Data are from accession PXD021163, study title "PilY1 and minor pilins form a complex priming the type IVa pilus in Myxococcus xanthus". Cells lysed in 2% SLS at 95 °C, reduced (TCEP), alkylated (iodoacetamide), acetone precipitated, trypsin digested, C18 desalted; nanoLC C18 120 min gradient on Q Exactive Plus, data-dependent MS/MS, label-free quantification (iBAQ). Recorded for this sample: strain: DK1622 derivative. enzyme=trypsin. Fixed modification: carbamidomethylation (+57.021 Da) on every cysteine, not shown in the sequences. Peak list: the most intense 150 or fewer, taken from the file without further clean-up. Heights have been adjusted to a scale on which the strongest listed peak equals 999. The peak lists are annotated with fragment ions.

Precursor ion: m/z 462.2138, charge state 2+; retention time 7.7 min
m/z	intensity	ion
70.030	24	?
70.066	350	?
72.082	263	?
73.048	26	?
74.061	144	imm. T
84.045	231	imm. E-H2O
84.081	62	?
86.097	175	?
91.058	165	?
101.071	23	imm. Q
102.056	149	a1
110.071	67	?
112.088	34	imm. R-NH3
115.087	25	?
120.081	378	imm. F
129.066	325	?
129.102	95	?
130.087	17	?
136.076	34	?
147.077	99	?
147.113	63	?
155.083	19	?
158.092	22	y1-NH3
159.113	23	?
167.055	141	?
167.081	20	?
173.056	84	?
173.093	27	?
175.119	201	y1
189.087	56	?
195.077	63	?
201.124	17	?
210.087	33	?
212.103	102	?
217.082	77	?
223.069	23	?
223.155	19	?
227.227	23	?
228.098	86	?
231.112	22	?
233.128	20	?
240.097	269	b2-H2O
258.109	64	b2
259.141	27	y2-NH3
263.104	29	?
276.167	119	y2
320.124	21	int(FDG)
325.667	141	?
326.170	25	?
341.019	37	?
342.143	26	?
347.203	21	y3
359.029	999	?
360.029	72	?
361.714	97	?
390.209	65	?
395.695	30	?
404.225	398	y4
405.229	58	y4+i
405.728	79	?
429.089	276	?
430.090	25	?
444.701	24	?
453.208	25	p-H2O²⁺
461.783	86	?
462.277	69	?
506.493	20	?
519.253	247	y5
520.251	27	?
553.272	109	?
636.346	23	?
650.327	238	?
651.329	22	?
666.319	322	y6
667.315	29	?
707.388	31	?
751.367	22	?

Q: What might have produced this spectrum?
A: EQFDGATR [secure, 99%]